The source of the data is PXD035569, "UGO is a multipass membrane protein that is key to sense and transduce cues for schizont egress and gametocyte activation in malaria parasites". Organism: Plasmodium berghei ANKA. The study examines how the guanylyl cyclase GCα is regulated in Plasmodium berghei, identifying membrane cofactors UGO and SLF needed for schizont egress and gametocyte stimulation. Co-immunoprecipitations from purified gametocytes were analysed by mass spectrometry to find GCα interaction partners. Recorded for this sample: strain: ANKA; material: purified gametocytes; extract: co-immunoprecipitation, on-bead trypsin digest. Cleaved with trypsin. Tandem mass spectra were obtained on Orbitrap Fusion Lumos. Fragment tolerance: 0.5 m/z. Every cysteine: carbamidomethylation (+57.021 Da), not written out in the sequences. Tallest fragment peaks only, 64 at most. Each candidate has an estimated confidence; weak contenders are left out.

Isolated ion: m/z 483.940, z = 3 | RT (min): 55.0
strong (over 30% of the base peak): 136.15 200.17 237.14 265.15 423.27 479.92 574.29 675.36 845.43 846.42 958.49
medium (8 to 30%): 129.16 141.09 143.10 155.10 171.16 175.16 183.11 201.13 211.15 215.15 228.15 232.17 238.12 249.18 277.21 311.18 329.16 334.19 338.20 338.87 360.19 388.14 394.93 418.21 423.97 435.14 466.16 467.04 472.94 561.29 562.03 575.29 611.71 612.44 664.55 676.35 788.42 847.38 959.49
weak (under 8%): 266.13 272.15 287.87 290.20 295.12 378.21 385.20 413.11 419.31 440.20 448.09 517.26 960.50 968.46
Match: NLTYLGITGVKDR (99%)
Molecular formula: C64H108N18O20
Theoretical neutral mass: 1448.7987 Da
Explained intensity: 61%
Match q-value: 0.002
Protein: guanylate cyclase (PBANKA_0910300, A0A509ALT1)
Protein positions: 1633-1645
Organism: Plasmodium berghei
Precursor neutral mass: 1448.798 Da
Order taken from the database: N1-L2
Explained peaks:
200.17,a(2)
845.43,y(8)
675.36,y(6)
958.49,y(9)
479.92,y(9)²⁺
574.29,y(5)
846.42,y(8)+i
423.27,y(8)²⁺
136.15,immonium Y
175.16,y(1)
959.49,y(9)+i
676.35,y(6)+i
228.15,b(2)
338.20,y(6)²⁺
418.21,y(3)
788.42,y(7)
561.29,y(10)²⁺
394.93,y(7)²⁺
311.18,b(3)-H2O
329.16,b(3)
611.71,y(11)²⁺
575.29,y(5)+i
388.14,b(7)²⁺
290.20,y(2)
517.26,y(4)
287.87,y(5)²⁺
272.15,y(2)-H2O